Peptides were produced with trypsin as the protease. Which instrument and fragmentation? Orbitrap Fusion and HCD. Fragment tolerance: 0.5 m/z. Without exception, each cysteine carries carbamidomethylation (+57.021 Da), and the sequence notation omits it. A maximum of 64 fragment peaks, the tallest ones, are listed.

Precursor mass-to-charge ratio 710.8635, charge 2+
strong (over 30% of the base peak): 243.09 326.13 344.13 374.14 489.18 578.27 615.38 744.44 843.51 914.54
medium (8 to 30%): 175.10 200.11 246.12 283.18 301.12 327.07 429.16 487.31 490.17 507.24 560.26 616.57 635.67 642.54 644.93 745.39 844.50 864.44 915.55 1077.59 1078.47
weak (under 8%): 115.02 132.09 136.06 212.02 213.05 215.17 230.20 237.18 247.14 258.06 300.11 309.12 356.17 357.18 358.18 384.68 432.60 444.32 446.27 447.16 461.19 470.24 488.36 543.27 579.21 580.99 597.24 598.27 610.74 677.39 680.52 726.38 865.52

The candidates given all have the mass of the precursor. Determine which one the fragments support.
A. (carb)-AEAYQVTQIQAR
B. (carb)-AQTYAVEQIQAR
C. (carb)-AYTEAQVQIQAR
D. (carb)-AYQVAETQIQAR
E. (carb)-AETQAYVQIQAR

Option: B; peptide: (carb)-AQTYAVEQIQAR.

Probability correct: 0.90
Fragment ions: 115.02 [b1]; 136.06 [Y immonium]; 175.10 [y1]; 215.17 [a2]; 243.09 [b2]; 246.12 [y2]; 326.13 [b3-H2O]; 344.13 [b3]; 356.17 [y3-H2O]; 357.18 [y3-NH3]; 374.14 [y3]; 470.24 [y4-NH3]; 487.31 [y4]; 488.36 [y4 M+1]; 489.18 [b4-H2O]; 507.24 [b4]; 560.26 [b5-H2O]; 578.27 [b5]; 579.21 [b5 M+1]; 598.27 [y5-NH3]; 615.38 [y5]; 616.57 [y5 M+1]; 644.93 [y11-H2O++]; 677.39 [b6]; 726.38 [y6-H2O]; 744.44 [y6]; 745.39 [y6 M+1]; 843.51 [y7]; 844.50 [y7 M+1]; 914.54 [y8]; 915.55 [y8 M+1]; 1077.59 [y9]; 1078.47 [y9 M+1]